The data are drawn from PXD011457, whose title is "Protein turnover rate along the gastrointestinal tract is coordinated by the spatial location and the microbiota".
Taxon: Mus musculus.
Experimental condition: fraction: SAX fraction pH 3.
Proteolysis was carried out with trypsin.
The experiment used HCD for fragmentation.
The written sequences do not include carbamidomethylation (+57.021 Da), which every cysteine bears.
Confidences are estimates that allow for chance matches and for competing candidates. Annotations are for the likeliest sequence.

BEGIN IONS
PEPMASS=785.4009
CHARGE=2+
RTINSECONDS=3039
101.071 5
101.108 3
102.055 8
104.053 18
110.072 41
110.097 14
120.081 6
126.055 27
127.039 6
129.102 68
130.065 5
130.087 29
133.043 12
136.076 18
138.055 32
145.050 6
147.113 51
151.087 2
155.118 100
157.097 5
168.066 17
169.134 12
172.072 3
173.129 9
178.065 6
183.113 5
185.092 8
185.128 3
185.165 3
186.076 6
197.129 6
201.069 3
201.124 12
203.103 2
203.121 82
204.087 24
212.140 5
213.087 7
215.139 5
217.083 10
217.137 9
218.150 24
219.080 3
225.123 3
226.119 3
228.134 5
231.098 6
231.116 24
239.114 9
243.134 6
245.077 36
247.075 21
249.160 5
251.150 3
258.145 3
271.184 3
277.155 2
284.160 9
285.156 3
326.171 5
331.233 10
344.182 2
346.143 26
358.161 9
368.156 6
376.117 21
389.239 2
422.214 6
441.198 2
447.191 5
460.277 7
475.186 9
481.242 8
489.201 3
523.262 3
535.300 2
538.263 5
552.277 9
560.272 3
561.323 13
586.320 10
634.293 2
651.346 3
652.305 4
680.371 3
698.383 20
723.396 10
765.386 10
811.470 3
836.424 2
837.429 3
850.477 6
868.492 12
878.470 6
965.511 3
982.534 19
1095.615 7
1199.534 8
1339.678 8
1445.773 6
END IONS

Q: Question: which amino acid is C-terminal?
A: K (lysine).

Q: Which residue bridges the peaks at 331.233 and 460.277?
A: The peaks are 129.044 apart, matching glutamate (E) with residue mass 129.043.

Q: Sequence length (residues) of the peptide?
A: Residue count: 14.

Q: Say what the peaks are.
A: 101.108 (Imm-K), 102.055 (Imm-E), 104.053 (Imm-M), 110.072 (Imm-H), 129.102 (y1-H2O), 130.087 (y1-NH3), 147.113 (y1), 201.124 (y2-NH3), 203.121 (a2), 218.150 (y2), 231.116 (b2), 285.156 (int. LNG), 326.171 (int. TEL-H2O), 331.233 (y3), 344.182 (int. TEL), 346.143 (b3), 358.161 (int. DEL), 368.156 (int. HTE), 376.117 (int. MDE), 422.214 (int. NGLH), 447.191 (a4), 460.277 (y4), 475.186 (b4), 481.242 (int. LHTE), 489.201 (int. MDEL), 561.323 (y5), 680.371 (y6-H2O), 698.383 (y6), 811.470 (y7), 850.477 (y8-H2O), 868.492 (y8), 965.511 (y9-NH3), 982.534 (y9), 1095.615 (y10), 1339.678 (y12)

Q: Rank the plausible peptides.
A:
1) VMDELNGLHTELAK, 99%

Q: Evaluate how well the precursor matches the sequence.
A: Calculated m/z 785.4007 implies an error of +0.3 ppm.

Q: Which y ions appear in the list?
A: y1, y2, y3, y4, y5, y6, y7, y8, y9, y10 and y12.

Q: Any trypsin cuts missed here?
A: Missed cleavages: none.